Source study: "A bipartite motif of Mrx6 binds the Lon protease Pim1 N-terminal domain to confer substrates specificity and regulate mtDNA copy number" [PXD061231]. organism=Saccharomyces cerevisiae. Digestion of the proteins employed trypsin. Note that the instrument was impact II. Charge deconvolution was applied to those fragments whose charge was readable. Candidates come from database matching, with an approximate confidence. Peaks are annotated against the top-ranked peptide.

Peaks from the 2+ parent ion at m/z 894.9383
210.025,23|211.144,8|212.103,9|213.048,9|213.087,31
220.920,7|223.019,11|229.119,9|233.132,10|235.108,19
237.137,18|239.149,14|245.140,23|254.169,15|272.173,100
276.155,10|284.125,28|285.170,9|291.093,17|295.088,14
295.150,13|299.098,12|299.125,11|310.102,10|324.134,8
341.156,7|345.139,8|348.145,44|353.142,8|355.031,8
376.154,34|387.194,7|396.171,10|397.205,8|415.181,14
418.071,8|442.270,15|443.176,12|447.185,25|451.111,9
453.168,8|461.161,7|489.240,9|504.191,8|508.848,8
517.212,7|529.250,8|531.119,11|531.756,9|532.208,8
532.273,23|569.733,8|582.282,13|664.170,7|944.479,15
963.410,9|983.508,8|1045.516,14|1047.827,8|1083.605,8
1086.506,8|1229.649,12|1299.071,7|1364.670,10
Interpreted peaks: [(272.173, "y2"), (387.194, "y3"), (944.479, "y8"), (1045.516, "y9"), (1229.649, "y11")]
Peptide call: [+42.0106]-AAPDYALTDLIESDPR, good
Modified residues: acetylation on the N-terminus | Molecular formula: C78H121N19O29 | Error: +2.4 ppm | Cleavages seen: 5 of 15 | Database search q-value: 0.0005